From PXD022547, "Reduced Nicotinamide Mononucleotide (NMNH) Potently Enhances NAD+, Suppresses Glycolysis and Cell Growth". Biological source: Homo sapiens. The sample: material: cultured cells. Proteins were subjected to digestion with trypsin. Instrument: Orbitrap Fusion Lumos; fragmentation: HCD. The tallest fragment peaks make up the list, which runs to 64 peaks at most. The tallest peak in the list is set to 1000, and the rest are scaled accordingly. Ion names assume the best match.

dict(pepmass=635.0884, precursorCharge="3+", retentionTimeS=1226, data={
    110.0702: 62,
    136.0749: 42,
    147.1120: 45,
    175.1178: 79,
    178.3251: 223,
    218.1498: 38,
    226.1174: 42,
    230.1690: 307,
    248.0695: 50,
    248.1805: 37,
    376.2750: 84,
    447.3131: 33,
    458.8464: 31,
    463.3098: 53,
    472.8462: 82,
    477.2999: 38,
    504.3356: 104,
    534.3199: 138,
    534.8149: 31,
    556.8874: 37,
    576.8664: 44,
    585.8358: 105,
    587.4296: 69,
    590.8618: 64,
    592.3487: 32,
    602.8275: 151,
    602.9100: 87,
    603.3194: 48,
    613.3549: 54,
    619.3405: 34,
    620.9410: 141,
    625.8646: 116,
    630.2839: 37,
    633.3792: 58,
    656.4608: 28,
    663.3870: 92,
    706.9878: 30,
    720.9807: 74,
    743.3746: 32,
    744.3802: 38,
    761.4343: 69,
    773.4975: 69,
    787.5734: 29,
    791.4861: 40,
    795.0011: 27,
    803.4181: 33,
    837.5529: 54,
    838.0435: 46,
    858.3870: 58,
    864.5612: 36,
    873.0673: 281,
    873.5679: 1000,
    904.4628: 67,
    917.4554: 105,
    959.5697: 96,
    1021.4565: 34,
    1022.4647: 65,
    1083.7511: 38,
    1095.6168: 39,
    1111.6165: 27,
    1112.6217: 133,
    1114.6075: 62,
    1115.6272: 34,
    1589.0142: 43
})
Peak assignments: y1 (376.2750), y2 (463.3098), y3 (592.3487), y4 (663.3870), y8^2 (773.4975), b5^2 (620.9410), b6^2 (656.4608), b7^2 (720.9807), intact tag (230.1690)
Match: K(tmt)K(tmt)PAK(tmt)AESK(tmt), probability 0.50; alternatively (tmt)-KK(tmt)PAK(tmt)AESK(tmt), probability 0.30; alternatively none of these, probability 0.20
Localization is not certain.
Measured neutral mass: 1902.243 Da